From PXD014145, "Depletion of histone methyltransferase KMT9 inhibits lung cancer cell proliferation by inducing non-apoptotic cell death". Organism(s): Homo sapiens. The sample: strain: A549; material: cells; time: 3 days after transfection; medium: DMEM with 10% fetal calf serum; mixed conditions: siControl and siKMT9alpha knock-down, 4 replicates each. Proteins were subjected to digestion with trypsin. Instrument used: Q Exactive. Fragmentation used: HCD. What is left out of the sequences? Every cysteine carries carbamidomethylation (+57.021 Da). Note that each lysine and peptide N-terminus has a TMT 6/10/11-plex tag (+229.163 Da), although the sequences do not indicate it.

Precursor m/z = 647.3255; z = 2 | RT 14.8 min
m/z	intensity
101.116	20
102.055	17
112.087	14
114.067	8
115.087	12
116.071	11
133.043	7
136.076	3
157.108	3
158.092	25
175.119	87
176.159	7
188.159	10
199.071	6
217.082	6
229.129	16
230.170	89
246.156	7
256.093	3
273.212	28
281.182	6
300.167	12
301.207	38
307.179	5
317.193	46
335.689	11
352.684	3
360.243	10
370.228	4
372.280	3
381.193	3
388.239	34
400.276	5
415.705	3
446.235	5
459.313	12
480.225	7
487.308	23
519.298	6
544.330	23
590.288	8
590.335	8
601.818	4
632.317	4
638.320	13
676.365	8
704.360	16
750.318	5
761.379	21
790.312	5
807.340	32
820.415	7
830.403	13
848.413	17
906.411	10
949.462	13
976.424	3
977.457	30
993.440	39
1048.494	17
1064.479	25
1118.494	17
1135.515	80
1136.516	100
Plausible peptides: {"ASVGCGSEAAR": "99%"}
PTMs: only the fixed ones; Precursor error: +1.4 ppm; Cleavages seen: 10 of 10; Protein: E3 ubiquitin-protein ligase RNF213 (RNF213, Q63HN8); Species: Homo sapiens
Fragment ions: 102.055 -> imm(E), 112.087 -> imm(R-17), 133.043 -> imm(C(cam)), 157.108 -> y1-18, 158.092 -> y1-17, 175.119 -> y1, 199.071 -> internal SE-18, 217.082 -> internal SE, 229.129 -> y2-17, 230.170 -> intact tag, 246.156 -> y2, 273.212 -> a1, 300.167 -> y3-17, 301.207 -> b1, 317.193 -> y3, 360.243 -> a2, 370.228 -> b2-18, 388.239 -> b2, 446.235 -> y4, 459.313 -> a3, 487.308 -> b3, 544.330 -> b4, 590.288 -> y6, 638.320 -> prec-18^2+, 676.365 -> a5, 704.360 -> b5, 750.318 -> y7, 761.379 -> b6, 790.312 -> y8-17, 807.340 -> y8, 820.415 -> a7, 830.403 -> b7-18, 848.413 -> b7, 906.411 -> y9, 949.462 -> a8, 976.424 -> y10-17, 977.457 -> b8, 993.440 -> y10, 1048.494 -> b9